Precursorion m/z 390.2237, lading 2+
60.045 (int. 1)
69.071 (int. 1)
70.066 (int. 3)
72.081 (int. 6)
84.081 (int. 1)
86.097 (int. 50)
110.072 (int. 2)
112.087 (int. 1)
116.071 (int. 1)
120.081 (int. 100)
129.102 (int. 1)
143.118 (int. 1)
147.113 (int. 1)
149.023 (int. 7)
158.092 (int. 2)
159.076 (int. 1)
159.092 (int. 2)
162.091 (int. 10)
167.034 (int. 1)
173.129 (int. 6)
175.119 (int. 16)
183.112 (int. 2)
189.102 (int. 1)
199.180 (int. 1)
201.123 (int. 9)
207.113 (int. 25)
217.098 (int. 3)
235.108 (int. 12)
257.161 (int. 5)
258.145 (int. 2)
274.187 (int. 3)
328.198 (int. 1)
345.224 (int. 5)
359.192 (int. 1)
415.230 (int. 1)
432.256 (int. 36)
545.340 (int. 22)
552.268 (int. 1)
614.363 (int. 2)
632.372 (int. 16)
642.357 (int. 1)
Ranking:
1. FSISAVR	0.99
Mods: none; Intensity explained: 90%; Source protein: Phosphoglucomutase 2 (pgm2, A0A8C4IV70); Protein positions: 516-522; Species: Dicentrarchus labrax; Order not fixed by the main ion series: none
Peak assignments: 175.119 y1, 274.187 y2, 345.224 y3, 432.256 y4, 545.340 y5, 632.372 y6, 235.108 b2, 158.092 y1-17, 257.161 y2-17, 328.198 y3-17, 415.230 y4-17, 614.363 y6-18, 217.098 b2-18, 207.113 a2, 159.076 internal SA, 173.129 internal SI-28, 183.112 internal SI-18, 201.123 internal SI, 258.145 internal SAV, 359.192 internal SISA, 60.045 imm S, 72.081 imm V, 86.097 imm L/I, 112.087 imm R-17, 120.081 imm F

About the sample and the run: The sample is from Dicentrarchus labrax. Sample conditions: material: liver; time: 85 days of feeding. Protease used: trypsin. MS instrument: Q Exactive.